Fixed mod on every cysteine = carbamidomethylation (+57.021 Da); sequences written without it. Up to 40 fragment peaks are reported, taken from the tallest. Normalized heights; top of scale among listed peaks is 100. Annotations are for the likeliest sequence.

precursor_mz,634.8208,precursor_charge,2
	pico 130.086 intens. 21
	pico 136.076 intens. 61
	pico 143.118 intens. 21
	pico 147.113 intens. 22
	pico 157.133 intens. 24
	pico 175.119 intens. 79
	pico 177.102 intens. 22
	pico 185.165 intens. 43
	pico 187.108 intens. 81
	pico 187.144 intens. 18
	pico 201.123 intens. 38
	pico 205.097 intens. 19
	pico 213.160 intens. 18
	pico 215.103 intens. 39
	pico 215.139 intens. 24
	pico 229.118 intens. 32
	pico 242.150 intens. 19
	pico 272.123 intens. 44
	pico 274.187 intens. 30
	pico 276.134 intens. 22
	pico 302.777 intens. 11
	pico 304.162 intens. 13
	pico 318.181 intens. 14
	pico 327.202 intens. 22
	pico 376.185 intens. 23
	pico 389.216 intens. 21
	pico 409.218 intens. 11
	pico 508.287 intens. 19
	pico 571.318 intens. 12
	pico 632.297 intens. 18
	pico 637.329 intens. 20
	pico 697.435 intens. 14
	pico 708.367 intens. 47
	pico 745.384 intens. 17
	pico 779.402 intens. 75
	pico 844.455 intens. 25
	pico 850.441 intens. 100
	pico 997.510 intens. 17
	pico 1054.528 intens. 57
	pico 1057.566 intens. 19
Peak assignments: 136.076 [immonium Y], 175.119 [y1], 177.102 [int(GF-CO)], 187.108 [a2], 201.123 [int(EV-CO)], 205.097 [int(GF)], 215.103 [b2], 229.118 [int(EV)], 272.123 [b3], 276.134 [int(GFA)], 409.218 [y3], 508.287 [y4], 632.297 [b7], 637.329 [y5], 708.367 [y6], 779.402 [y7], 850.441 [y8], 997.510 [y9], 1054.528 [y10]
Top hit: DVGFAAAEVYAR
Probability correct: 99%
Calculated mass: 1267.6197 Da
Mass error: +5.8 ppm
Intensity explained: 65%
Bonds covered: 9 of 11
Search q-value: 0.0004
Precursor neutral mass: 1267.627 Da

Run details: Sample details: organism: Homo sapiens (ancient); material: dental calculus; extract: demineralized, SP3 protein extraction. Cleaved with trypsin. Measured on Q Exactive.